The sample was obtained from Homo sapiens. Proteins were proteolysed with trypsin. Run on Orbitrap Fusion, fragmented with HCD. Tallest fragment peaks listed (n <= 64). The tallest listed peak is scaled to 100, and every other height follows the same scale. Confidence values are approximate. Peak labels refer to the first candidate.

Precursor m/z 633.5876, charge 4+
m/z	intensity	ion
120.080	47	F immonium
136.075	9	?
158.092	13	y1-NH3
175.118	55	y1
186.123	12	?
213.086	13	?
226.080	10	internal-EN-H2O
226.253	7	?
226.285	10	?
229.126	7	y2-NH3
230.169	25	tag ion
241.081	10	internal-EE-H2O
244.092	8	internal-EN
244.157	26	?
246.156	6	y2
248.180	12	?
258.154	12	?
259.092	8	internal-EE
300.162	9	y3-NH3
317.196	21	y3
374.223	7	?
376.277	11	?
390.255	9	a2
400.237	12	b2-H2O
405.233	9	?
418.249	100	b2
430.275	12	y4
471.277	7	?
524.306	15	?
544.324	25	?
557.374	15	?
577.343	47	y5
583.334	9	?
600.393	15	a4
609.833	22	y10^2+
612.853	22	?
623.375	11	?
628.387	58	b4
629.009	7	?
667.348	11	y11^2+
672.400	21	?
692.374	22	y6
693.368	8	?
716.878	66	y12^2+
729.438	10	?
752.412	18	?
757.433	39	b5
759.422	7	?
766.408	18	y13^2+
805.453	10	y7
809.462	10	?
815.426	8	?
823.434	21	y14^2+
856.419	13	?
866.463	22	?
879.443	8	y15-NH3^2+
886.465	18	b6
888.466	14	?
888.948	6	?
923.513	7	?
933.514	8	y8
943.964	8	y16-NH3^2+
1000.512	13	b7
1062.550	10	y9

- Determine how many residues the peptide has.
  Number of residues: 20.

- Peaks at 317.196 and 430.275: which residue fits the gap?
  Gap 113.079: leucine or isoleucine (L/I), residue mass 113.084.

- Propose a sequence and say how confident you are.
  * (tmt)-STPLEENVVDREQIDFLAAR	0.99

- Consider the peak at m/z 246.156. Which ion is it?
  mz=246.156; ion=y2; description=the last 2 residues (AR), charge 1+

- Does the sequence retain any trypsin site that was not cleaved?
  Yes: after R11 (1 in all).

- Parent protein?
  Mitotic interactor and substrate of PLK1 (MISP, Q8IVT2), residues 178 to 197.

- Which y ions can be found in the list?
  y1, y2, y3, y4, y5, y6, y7, y8, y9, y10, y11, y12, y13 and y14.